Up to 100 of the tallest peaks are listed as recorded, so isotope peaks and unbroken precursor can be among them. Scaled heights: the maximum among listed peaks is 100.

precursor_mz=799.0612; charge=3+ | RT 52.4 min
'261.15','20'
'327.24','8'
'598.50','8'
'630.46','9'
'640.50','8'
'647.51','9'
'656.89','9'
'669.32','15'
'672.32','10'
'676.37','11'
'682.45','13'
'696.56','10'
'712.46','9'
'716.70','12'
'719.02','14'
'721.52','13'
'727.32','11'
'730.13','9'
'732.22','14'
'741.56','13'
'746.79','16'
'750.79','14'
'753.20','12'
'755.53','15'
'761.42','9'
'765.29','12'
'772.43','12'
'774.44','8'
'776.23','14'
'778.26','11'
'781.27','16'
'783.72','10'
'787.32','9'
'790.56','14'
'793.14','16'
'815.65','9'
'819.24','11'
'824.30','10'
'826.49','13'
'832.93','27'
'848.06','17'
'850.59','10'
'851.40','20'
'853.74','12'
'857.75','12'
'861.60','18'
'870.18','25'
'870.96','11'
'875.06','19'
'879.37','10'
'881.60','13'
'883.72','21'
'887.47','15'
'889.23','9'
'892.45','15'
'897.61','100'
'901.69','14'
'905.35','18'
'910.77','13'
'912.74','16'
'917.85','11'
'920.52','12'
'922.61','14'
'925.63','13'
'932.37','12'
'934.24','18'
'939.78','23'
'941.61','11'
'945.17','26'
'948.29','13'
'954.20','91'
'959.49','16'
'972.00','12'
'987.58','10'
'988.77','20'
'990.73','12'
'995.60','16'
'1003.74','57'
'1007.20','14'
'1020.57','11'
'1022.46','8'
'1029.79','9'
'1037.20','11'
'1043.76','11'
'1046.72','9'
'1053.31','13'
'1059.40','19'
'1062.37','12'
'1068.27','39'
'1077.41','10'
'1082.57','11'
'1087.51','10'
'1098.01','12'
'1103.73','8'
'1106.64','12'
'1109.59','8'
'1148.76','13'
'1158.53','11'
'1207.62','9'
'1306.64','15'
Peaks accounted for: y2 = 261.15, y17(2+) = 917.85, y21(2+) = 1148.76, b6 = 721.52, b8 = 920.52, b10 = 1106.64, b11 = 1207.62, b12 = 1306.64, b13(2+) = 682.45, b14(2+) = 746.79, b16(2+) = 832.93, b17(2+) = 897.61, b18(2+) = 954.20, b19(2+) = 1003.74, b20(2+) = 1068.27, b9-H2O = 959.49
Ranking:
1. VKAVYC[+57.0215]KAGETVGEGDELVELE, near certain
Molecular formula: C103H167N25O38S
Bond coverage: 14 of 21
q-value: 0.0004
Organism: Pogona vitticeps
Neutral mass: 2394.162 Da
Residues the ladder does not order: K2-Y5, K7-A8, G9-E10, G15-D16, L21-E22

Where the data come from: The origin of the sample is Pogona vitticeps. The sample was digested using trypsin. Measurements were performed with Orbitrap Fusion Lumos as the instrument. Fragment tolerance: 0.5 m/z.